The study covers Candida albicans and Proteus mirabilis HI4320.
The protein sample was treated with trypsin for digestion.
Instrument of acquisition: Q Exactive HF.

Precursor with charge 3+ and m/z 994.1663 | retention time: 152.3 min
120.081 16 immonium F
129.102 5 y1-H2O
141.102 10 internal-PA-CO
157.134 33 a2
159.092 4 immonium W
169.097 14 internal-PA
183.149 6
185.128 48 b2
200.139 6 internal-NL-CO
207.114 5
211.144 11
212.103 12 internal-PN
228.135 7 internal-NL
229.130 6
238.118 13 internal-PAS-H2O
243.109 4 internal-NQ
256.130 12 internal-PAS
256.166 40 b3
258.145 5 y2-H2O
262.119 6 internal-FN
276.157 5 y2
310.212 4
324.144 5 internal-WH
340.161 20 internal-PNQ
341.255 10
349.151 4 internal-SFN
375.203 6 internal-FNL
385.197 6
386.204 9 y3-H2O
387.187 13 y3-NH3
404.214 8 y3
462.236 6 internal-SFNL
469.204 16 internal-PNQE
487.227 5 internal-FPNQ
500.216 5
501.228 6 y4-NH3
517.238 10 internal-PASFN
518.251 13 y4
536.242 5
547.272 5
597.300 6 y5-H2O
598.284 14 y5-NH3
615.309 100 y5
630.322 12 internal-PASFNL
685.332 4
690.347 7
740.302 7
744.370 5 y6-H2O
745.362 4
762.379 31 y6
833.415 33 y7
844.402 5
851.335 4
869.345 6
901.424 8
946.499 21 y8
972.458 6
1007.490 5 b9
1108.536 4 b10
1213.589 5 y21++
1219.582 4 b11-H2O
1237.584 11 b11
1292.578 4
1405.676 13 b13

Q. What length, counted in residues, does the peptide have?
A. Residues: 27.

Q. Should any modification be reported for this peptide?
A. No, there is none to report.

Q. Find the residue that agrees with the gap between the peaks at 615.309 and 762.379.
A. The observed gap, 147.070, agrees with the residue mass of phenylalanine (F), 147.068.

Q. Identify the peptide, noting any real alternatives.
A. {"LAAIEGEWHTEPAPASFNLIAFPNQEK": "99%"}

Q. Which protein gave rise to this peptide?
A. Cytochrome D ubiquinol oxidase subunit I (cydA, B4ESR3, Proteus mirabilis), residues 253 to 279.

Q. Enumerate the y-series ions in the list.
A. y2, y3, y4, y5, y6, y7, y8 and y21.